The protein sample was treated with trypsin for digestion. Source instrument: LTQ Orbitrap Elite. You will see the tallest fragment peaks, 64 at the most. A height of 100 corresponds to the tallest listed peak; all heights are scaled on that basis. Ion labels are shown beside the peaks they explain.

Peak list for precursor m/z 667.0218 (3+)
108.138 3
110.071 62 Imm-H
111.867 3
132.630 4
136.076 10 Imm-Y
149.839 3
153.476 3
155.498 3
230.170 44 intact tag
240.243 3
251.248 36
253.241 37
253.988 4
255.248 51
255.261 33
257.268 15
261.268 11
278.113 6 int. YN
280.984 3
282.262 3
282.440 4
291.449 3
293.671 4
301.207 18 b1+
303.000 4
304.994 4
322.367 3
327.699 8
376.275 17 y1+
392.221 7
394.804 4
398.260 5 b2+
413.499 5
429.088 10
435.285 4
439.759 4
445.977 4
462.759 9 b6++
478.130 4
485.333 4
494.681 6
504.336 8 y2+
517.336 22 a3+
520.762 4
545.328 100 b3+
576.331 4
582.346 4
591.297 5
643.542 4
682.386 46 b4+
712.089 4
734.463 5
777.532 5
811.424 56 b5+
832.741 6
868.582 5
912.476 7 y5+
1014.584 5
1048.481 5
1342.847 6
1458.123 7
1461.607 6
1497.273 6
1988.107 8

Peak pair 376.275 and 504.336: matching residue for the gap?
Observed 128.061, residue mass 128.059, matched to glutamine (Q).

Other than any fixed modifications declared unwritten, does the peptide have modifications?
Yes. What should be reported: a TMT 6/10/11-plex tag on the N-terminus and a TMT 6/10/11-plex tag on K12.

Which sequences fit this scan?
[TMT6plex]-APFHELYNMYQK[TMT6plex] [almost certain]

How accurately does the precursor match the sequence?
A theoretical m/z of 667.0219 puts the error at -0.2 ppm.